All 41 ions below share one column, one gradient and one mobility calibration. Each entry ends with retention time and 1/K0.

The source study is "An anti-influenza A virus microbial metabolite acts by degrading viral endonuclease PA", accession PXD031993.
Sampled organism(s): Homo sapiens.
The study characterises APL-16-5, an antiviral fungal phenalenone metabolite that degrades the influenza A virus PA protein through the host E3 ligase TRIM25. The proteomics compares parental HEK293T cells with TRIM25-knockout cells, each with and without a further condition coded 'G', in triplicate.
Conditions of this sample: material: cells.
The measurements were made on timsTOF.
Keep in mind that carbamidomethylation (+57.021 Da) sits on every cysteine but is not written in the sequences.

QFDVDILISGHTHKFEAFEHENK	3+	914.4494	55.2	1.104
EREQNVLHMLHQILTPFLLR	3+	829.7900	86.0	1.037
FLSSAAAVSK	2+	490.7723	22.3	0.837
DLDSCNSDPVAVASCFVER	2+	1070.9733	68.8	1.192
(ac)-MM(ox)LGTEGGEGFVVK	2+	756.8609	67.8	1.070
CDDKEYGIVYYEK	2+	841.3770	33.7	1.082
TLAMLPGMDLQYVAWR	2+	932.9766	84.9	1.150
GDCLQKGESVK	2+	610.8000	7.6	0.942
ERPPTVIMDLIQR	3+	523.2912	63.7	0.832
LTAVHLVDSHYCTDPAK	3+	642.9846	31.4	0.882
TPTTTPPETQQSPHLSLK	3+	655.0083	29.6	0.932
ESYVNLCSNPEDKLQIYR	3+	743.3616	50.2	0.932
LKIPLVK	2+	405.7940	37.4	0.785
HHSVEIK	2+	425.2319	6.6	0.809
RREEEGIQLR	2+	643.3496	10.6	0.951
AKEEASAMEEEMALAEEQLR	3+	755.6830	63.6	1.011
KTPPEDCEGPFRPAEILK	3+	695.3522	41.4	0.872
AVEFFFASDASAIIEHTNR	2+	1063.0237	78.0	1.294
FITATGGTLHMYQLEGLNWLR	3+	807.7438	80.6	0.960
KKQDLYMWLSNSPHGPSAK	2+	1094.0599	38.7	1.256
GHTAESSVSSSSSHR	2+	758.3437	6.2	1.065
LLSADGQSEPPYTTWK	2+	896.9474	48.5	1.097
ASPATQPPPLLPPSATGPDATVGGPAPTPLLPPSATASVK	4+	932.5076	77.4	1.109
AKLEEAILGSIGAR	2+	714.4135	54.5	1.013
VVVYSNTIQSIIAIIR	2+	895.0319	89.3	1.117
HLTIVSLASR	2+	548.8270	36.2	0.890
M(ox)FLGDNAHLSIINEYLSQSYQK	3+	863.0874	74.3	0.985
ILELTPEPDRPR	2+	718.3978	34.2	1.034
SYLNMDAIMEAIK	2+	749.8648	82.1	1.024
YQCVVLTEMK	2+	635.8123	41.9	0.957
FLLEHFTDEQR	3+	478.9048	46.4	0.767
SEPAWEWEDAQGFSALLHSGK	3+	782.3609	71.3	0.950
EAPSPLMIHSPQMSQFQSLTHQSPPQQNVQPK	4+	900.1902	57.3	0.998
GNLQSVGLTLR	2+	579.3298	44.5	0.904
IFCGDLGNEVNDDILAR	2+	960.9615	63.0	1.149
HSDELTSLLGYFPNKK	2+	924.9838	60.8	1.248
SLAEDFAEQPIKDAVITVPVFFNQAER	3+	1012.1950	85.2	1.082
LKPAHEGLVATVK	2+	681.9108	15.2	1.010
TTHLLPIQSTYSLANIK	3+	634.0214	60.5	0.875
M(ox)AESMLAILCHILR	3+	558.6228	86.2	0.862
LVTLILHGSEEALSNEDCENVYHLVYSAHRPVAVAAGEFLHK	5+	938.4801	74.6	1.127